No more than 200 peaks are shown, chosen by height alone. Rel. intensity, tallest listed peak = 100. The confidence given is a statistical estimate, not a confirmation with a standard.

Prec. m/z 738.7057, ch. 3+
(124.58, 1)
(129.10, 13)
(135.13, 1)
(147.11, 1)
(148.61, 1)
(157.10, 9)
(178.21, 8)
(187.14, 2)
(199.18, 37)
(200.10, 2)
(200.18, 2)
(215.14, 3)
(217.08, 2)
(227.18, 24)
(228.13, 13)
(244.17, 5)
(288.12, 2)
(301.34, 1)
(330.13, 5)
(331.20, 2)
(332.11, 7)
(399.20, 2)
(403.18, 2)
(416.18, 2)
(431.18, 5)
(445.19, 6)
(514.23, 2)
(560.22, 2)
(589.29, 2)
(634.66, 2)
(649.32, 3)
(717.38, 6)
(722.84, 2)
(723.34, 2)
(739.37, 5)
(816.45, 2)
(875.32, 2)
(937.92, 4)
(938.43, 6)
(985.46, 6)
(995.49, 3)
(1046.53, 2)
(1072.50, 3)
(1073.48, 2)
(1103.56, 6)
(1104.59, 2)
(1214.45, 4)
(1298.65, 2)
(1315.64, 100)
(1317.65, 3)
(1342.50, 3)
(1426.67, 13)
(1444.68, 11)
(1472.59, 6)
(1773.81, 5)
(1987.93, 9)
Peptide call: LILTDDVEPDGTEVKEESPK
Confidence: 0.99
Calculated monoisotopic mass: 2213.0951 Da | Mass error: +0.1 ppm | Intensity explained: 79% | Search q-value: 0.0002
Peaks accounted for: 147.11 y_1, 244.17 y_2, 331.20 y_3, 589.29 y_5, 717.38 y_6, 816.45 y_7, 1046.53 y_9, 1103.56 y_10, 1315.64 y_12, 1444.68 y_13, 722.84 y_13(2+), 1773.81 y_16, 937.92 y_17(2+), 1987.93 y_18, 227.18 b_2, 129.10 y_1-H2O, 157.10 y_3-H2O(2+), 649.32 y_12-H2O(2+), 1426.67 y_13-H2O, 985.46 y_18-H2O(2+), 199.18 a_2, 187.14 int LT-CO, 215.14 int LT, 217.08 int TD, 288.12 int GTE, 330.13 int DDV, 332.11 int TDD, 431.18 int TDDV, 445.19 int LTDD, 200.18 a_2 iso1

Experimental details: The study covers Spodoptera frugiperda and Trichoplusia ni. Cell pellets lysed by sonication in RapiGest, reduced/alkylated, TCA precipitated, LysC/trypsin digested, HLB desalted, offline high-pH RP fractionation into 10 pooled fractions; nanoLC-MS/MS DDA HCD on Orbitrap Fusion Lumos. enzyme=trypsin. Where isotope peaks gave a fragment's charge, it was converted to its singly charged m/z.